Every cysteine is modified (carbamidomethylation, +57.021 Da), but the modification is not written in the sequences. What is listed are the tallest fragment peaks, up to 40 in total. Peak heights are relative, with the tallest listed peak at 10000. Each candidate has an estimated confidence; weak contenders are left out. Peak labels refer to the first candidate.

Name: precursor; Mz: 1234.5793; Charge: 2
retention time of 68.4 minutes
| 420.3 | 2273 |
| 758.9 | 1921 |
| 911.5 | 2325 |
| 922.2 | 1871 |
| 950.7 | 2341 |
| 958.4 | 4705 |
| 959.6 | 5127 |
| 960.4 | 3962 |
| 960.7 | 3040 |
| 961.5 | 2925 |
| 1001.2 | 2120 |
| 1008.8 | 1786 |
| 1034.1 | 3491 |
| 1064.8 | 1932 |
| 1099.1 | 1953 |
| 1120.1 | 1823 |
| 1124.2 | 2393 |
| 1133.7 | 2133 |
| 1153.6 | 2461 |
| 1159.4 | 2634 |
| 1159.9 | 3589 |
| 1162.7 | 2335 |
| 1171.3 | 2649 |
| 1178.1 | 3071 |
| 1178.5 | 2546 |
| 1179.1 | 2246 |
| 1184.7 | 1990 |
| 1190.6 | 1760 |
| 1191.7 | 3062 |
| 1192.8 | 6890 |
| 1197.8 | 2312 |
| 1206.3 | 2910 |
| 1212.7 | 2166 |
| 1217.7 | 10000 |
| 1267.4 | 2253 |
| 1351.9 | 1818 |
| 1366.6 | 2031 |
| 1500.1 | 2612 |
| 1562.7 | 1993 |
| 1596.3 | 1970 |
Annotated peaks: -
Putative peptide: unknown
Measured neutral mass: 2467.144 Da

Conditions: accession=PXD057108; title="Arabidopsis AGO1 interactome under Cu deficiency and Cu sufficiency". The biological material was derived from Arabidopsis thaliana. Experimental condition: strain: Col-0; material: seedlings; time: 12 days growth; extract: Strep-Tactin affinity purification of TST-AGO1 complexes. Protease for the digest: trypsin. Measured on Orbitrap Fusion (CID). MS2 resolution: low (0.5 m/z tolerance).